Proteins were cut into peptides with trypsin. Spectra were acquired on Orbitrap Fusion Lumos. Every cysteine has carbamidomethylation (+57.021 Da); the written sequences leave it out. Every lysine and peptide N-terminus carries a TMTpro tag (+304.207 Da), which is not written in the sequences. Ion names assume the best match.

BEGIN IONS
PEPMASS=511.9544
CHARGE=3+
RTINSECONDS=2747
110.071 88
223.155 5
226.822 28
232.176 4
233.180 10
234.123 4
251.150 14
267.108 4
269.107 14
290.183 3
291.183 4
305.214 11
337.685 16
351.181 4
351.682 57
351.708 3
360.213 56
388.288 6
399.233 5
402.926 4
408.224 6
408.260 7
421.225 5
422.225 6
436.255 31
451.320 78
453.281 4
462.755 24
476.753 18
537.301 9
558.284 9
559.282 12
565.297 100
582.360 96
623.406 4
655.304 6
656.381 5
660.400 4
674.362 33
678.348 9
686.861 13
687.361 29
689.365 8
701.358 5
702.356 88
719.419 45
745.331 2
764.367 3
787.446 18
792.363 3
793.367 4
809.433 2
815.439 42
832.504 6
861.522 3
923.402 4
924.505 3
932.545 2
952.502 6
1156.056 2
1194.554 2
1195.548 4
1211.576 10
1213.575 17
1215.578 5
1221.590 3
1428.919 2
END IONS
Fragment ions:
y1 +K	451.32
y2 +M	582.36
y3 +H	719.42
y3++	360.21
y4 +L	832.50
b1 +M	436.26
b2 +E	565.30
b3 +H	702.36
b3++	351.68
b4 +L	815.44
b4++	408.22
b5 +H	952.50
b5++	476.75
a1	408.26
a2	537.30
a3	674.36
a4	787.45
a5	924.51
internal-HL-CO	223.16
internal-HL	251.15
internal-EH	267.11
internal-HM	269.11
imm(H)	110.07
intact tag	305.21
Candidate: MEHLHMK (confidence 99%)
Formula: C55[13C]14H114N14[15N]4O16S2; Calculated mass: 1532.8453 Da; Error: -2.5 ppm; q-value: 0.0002; Measured neutral mass: 1532.841 Da